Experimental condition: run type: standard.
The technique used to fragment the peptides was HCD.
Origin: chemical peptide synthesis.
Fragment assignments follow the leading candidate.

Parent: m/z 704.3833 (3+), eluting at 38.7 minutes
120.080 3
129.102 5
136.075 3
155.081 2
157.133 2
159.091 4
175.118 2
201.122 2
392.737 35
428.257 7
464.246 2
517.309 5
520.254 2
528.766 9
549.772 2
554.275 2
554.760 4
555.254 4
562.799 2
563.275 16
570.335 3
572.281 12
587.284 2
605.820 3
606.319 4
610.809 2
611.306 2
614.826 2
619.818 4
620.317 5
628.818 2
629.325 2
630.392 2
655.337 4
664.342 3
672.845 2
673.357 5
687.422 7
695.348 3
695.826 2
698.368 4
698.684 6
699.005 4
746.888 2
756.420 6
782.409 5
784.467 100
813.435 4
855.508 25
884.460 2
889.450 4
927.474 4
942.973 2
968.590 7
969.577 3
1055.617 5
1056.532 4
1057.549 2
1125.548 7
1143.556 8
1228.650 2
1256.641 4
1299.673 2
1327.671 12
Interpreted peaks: y1 +R (175.12), y4 +QIT (517.31), y5 +I (630.39), y6 +G (687.42), y7 +P (784.47), y7++ (392.74), y8 +A (855.51), y8++ (428.26), y9 +L (968.59), y10 +S (1055.62), b5 (570.34), b6 +W (756.42), b7 +G (813.44), b8 +N (927.47), b8++ (464.25), b9 +E (1056.53), b9++ (528.77), b10 +S (1143.56), b10++ (572.28), b11 +L (1256.64), b11++ (628.82), b12 +A (1327.67), b12++ (664.34), b9-NH3++ (520.25), b10-H2O (1125.55), b10-H2O++ (563.28), b11-H2O++ (619.82), b11-NH3++ (620.32), b12-H2O++ (655.34), a2 (157.13), a11 (1228.65), a12 (1299.67), precursor-H2O+++ (698.37), internal PG (155.08), internal SL (201.12), W immonium (159.09), b11++ isotope (629.33)
Rank 1: AIRQTWGNESLAPGIQITR
Probability correct: 0.99
Not ruled out: nothing close
Mods: none | Calculated mass: 2110.1283 Da | Bonds covered: 12 of 18 | Measured neutral mass: 2110.128 Da